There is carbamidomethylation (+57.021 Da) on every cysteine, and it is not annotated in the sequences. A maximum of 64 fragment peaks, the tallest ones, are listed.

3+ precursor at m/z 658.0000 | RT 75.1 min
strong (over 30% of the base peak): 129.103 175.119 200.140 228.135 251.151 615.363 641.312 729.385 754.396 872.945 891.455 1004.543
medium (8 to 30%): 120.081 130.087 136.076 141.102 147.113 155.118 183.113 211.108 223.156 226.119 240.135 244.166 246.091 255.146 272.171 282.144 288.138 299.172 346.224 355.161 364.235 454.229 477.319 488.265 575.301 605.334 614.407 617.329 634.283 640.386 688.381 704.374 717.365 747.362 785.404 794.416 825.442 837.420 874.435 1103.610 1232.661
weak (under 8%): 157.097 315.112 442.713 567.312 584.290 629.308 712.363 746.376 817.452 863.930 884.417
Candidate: NLASEPQEVLHIGSAHNR
Estimated confidence: 90%
Modifications: none | Error: -7.1 ppm | Explained intensity: 62% | Bonds covered: 11 of 17 | From protein: PDZ and LIM domain protein 1 (PDLIM1, O00151) | Protein positions: 105-122 | Species: Homo sapiens | Observed mass: 1970.978 Da
Peak labels: 175.119 y1, 200.140 a2, 211.108 b2-NH3, 223.156 internal-LH-CO, 226.119 internal-PQ, 228.135 b2, 251.151 internal-LH, 282.144 b3-NH3, 299.172 b3, 355.161 internal-EPQ, 364.235 internal-LHI, 454.229 internal-PQEV, 567.312 internal-PQEVL, 584.290 y5, 641.312 y6, 704.374 internal-PQEVLH, 729.385 y13 2+, 754.396 y7, 837.420 y15 2+, 863.930 y16-H2O 2+, 872.945 y16 2+, 874.435 y8-NH3, 891.455 y8, 1004.543 y9, 1103.610 y10, 1232.661 y11

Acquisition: The sample under study is from Homo sapiens. Recorded for this sample: run type: fraction series; strain: HEK293; material: cells; dose: 250 µg peptide; fraction: 05. Fragmentation was done with HCD.